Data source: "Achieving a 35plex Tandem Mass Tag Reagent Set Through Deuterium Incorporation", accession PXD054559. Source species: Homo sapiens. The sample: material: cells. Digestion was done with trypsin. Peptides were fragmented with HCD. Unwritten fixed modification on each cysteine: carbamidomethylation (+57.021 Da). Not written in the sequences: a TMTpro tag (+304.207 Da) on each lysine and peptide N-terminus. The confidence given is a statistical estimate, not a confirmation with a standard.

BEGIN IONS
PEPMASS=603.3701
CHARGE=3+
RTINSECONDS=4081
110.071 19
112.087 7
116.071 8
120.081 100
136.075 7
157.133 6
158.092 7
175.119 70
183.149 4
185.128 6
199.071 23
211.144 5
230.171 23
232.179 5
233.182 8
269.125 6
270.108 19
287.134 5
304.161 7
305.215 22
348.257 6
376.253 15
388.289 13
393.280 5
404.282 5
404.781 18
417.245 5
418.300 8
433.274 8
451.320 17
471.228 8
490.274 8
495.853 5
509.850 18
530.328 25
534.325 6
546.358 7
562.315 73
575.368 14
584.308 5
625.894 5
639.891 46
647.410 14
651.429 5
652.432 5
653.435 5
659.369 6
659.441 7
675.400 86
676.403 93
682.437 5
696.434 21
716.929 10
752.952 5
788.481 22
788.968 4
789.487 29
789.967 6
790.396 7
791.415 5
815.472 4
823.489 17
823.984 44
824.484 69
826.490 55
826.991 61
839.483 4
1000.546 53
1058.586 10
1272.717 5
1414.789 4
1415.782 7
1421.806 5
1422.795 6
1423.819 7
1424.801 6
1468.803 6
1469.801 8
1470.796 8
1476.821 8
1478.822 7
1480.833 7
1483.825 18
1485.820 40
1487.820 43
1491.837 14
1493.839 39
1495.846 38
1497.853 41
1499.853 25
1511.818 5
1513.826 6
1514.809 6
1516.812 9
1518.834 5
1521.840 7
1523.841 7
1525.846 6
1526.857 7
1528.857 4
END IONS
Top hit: AKPLMELIER
Posterior probability: 0.99
Error: -0.1 ppm
Matched intensity: 20%
Bond coverage: 8 of 9
Observed mass: 1807.088 Da
Ion assignments: 112.087 -> immonium R-NH3 | 158.092 -> y(1)-NH3 | 175.119 -> y(1) | 287.134 -> y(2)-NH3 | 304.161 -> y(2) | 305.215 -> intact tag | 348.257 -> a(1) | 376.253 -> b(1) | 404.781 -> b(2)²⁺ | 417.245 -> y(3) | 509.850 -> b(4)²⁺ | 530.328 -> y(4) | 575.368 -> b(5)²⁺ | 639.891 -> b(6)²⁺ | 659.369 -> y(5) | 696.434 -> b(7)²⁺ | 716.929 -> y(9)²⁺ | 1000.546 -> y(8)